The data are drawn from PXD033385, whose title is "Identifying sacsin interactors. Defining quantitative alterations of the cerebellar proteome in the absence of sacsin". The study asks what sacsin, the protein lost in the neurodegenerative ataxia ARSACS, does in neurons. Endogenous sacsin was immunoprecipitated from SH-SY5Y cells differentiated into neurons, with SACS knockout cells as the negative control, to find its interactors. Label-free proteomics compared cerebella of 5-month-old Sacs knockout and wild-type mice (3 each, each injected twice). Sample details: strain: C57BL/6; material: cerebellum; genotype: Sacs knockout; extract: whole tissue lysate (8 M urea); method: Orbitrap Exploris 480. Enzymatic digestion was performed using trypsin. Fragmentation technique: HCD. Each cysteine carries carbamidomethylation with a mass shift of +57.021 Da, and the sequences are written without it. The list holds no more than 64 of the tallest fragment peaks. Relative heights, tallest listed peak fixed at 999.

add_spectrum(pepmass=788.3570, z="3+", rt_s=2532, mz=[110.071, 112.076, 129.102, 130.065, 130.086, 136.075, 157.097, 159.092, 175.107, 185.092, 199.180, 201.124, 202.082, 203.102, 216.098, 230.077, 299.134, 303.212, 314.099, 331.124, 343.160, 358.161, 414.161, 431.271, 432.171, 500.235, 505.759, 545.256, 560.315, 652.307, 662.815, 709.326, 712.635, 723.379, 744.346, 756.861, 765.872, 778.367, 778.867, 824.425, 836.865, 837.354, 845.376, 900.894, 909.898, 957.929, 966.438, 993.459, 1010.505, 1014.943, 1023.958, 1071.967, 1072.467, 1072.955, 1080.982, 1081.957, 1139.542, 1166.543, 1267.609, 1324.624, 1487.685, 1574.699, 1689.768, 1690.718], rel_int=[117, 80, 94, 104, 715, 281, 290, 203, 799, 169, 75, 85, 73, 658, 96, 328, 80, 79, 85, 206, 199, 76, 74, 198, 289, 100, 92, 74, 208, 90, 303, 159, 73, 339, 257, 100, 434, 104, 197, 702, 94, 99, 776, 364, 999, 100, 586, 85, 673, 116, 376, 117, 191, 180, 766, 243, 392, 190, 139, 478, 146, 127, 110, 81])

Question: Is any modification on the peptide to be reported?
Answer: Nope.

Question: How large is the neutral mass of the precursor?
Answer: Applying (m/z − 1.00728) × 3 yields 2362.049 Da.

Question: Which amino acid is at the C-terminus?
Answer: Lysine, symbol K.

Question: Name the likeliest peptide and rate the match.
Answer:
1) TTNDLEDSYGQEWTYEQRK	90%

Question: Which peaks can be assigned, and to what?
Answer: [(303.212, "y2+"), (431.271, "y3+"), (560.315, "y4+"), (723.379, "y5+"), (824.425, "y6+"), (1010.505, "y7+"), (505.759, "y7++"), (1139.542, "y8+"), (1267.609, "y9+"), (1324.624, "y10+"), (662.815, "y10++"), (1487.685, "y11+"), (744.346, "y11++"), (1574.699, "y12+"), (1689.768, "y13+"), (845.376, "y13++"), (909.898, "y14++"), (966.438, "y15++"), (1023.958, "y16++"), (1080.982, "y17++"), (203.102, "b2+"), (432.171, "b4+"), (545.256, "b5+"), (129.102, "y1-H2O+"), (130.086, "y1-NH3+"), (778.867, "y12-H2O++"), (836.865, "y13-NH3++"), (900.894, "y14-H2O++"), (957.929, "y15-NH3++"), (1014.943, "y16-H2O++"), (1071.967, "y17-H2O++"), (1072.467, "y17-NH3++"), (185.092, "b2-H2O+"), (299.134, "b3-H2O+"), (414.161, "b4-H2O+"), (175.107, "a2+"), (202.082, "int. ND-CO"), (216.098, "int. TN"), (230.077, "int. ND"), (331.124, "int. TND"), (343.160, "int. NDL"), (358.161, "int. DLE"), (136.075, "immonium Y"), (159.092, "immonium W")]

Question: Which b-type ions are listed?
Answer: b2, b4 and b5.

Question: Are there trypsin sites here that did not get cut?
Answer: The missed-cleavage count is 1, with no cut after R18.

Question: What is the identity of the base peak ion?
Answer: The m/z 909.898 peak is y14++, meaning the last 14 residues (EDSYGQEWTYEQRK), charge 2+.